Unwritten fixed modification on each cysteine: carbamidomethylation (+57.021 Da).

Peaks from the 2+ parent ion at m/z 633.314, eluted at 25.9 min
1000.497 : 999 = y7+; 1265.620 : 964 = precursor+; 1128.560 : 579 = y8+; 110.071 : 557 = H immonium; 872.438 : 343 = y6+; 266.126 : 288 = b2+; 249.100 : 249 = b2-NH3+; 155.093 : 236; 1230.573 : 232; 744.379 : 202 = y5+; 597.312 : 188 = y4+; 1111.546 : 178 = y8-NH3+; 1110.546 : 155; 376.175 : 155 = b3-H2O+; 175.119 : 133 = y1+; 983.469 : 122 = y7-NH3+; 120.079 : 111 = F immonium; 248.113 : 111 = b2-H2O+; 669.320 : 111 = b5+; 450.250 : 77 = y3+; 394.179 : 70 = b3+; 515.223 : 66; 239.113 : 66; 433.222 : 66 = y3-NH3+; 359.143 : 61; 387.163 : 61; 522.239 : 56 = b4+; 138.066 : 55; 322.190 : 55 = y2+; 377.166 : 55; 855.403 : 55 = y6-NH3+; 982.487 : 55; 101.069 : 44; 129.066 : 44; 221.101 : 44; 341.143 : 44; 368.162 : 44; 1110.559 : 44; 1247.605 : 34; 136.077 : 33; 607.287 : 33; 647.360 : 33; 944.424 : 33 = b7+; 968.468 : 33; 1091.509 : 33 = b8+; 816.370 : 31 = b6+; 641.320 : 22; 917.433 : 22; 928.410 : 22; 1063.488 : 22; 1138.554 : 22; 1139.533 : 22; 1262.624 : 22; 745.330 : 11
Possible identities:
  HQQQFFQFR [firm]
Molecular formula: C59H80N18O14
Bond coverage: 8 of 8
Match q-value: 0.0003
Species: Escherichia coli
Neutral mass: 1264.613 Da
Residues the ladder does not order: none

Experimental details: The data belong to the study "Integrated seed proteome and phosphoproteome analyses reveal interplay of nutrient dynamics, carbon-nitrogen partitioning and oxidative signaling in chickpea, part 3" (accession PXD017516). Sample origin: Cicer arietinum. Sample details: material: seed; extract: TiO2 phosphopeptide enrichment. Peptides were produced with trypsin as the protease. Tandem mass spectra were obtained on TripleTOF 6600.